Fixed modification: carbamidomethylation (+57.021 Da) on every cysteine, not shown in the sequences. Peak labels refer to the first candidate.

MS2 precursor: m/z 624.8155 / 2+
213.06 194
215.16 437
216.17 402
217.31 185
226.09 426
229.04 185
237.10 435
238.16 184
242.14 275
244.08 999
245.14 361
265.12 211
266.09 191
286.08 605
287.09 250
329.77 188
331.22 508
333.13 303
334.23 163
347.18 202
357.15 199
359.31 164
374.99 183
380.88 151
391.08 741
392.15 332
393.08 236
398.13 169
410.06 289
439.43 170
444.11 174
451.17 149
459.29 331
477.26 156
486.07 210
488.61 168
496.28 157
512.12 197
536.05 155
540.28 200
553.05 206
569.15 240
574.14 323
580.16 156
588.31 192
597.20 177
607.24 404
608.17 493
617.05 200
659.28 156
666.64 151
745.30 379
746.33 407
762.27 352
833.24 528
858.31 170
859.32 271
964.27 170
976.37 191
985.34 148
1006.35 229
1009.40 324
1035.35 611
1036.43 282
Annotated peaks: 329.77 is y7^2, 745.30 is y8, 858.31 is y9, 391.08 is b3, 398.13 is y4-NH3, 574.14 is b5-NH3, 226.09 is y2-H2O or b2-H2O, 244.08 is y2 or b2, 486.07 is y5 or b4-H2O
Interpretation: NEFISATAGNPK
Match confidence: 0.90
Not ruled out: none found
Mass error: +1.5 ppm
Matched intensity: 20%
Backbone bonds with an ion: 3 of 11
Source protein: Transcription activator GutR (gutR, P39143)
Measured neutral mass: 1247.616 Da

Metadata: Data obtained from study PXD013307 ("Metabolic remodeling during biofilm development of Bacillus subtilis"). Sample from Bacillus subtilis subsp. subtilis NCIB 3610 = ATCC 6051 = DSM 10. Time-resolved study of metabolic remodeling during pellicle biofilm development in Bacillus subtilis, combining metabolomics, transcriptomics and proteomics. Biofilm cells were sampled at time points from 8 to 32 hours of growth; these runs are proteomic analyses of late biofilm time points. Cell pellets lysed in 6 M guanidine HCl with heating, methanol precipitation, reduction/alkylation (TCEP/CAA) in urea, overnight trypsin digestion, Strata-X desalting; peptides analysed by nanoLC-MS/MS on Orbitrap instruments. Experimental condition: strain: NCIB 3610; material: pellicle biofilm cells; time: 32 h. The digesting enzyme was trypsin. Acquired with HCD fragmentation. Low-resolution MS/MS; allow 0.5 m/z on fragment masses.